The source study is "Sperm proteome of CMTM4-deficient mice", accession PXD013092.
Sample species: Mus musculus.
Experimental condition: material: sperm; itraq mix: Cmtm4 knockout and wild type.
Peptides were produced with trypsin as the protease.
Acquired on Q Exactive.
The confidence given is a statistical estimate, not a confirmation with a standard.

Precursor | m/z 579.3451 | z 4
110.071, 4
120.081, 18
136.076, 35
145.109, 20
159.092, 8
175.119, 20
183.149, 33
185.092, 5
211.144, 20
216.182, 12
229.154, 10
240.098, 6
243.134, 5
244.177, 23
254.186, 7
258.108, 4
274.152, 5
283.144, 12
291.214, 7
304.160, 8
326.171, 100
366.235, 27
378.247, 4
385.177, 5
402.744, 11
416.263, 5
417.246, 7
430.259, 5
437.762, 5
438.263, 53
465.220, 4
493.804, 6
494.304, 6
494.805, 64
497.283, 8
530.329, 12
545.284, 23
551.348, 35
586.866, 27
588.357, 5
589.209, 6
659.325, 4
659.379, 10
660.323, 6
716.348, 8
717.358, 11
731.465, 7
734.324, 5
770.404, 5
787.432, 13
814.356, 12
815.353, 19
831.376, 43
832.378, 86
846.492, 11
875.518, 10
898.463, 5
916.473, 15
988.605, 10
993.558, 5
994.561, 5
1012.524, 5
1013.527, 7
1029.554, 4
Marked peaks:
y1+ +R: 175.119
y2+ +E: 304.160
y3+ +I: 417.246
y4+ +L: 530.329
y6+ +QE: 787.432
y7+ +E: 916.473
y8+ +L: 1029.554
b5++: 402.744
b6+ +A: 875.518
b6++: 438.263
b7+ +L: 988.605
b7++: 494.805
b8++ +L: 551.348
b9++ +A: 586.866
y6-NH3+: 770.404
y7-H2O+: 898.463
y8-NH3+: 1012.524
y15-H2O++: 846.492
b3-NH3+: 588.357
cleaved tag: 145.109
Likeliest peptide: [iTRAQ4plex]-K[iTRAQ4plex]TSQAALLALLEQELIER
Certainty: firm
Formula: C97[13C]6H180N26[15N]2O31
Precursor error: +0.1 ppm
Explained intensity: 34%
Bonds covered: 12 of 17
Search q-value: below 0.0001
Protein: Serine/threonine-protein phosphatase 4 regulatory subunit 1 (Ppp4r1, Q8K2V1)
Protein's organism: Mus musculus